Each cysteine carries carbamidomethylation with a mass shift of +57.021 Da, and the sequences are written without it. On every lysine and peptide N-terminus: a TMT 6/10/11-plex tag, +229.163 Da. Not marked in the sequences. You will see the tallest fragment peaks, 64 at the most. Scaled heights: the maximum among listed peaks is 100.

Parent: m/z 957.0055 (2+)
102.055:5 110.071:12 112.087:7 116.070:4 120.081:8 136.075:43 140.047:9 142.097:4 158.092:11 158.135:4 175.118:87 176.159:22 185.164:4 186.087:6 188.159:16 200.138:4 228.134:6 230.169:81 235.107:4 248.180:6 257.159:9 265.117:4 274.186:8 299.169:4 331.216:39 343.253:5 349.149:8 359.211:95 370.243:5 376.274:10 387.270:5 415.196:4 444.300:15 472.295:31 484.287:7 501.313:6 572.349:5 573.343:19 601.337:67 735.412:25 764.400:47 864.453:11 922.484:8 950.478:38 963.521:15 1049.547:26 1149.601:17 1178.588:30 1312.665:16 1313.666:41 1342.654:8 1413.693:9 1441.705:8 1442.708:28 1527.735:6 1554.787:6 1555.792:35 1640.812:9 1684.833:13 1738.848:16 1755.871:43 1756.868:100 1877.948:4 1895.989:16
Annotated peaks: 359.21 [b1], 175.12 [y1], 230.17 [tag ion], 601.34 [b3], 764.40 [b4], 136.08 [immonium Y], 331.22 [a1], 950.48 [b5], 472.30 [b2], 1178.59 [b7], 1049.55 [b6], 735.41 [y6], 573.34 [a3], 1149.60 [y9], 1312.67 [y10], 963.52 [y8], 444.30 [a2], 158.09 [y1-NH3], 864.45 [y7], 257.16 [y2-NH3], 922.48 [a5], 1441.71 [y11], 274.19 [y2], 349.15 [internal-YAN], 484.29 [y4-NH3], 112.09 [immonium R-NH3], 1554.79 [y12], 501.31 [y4], 228.13 [internal-NL], 186.09 [internal-AN], 572.35 [y5], 102.06 [immonium E], 387.27 [y3], 370.24 [y3-NH3], 200.14 [internal-NL-CO], 235.11 [internal-YA], 299.17 [internal-ANL], 415.20 [internal-WVE]
Leading candidate: ELEYWVEYANLVR [0.99]
Calculated monoisotopic mass: 1911.9934 Da | Precursor error: +1.6 ppm | Cleavages seen: 12 of 12 | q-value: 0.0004 | Protein: RRM domain-containing protein (NEMVEDRAFT_v1g189386, A7SFY3) | Location: 417-429 | Measured neutral mass: 1911.996 Da

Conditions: Source species: Nematostella vectensis. Proteolytic enzyme: trypsin. These spectra were measured on Q Exactive.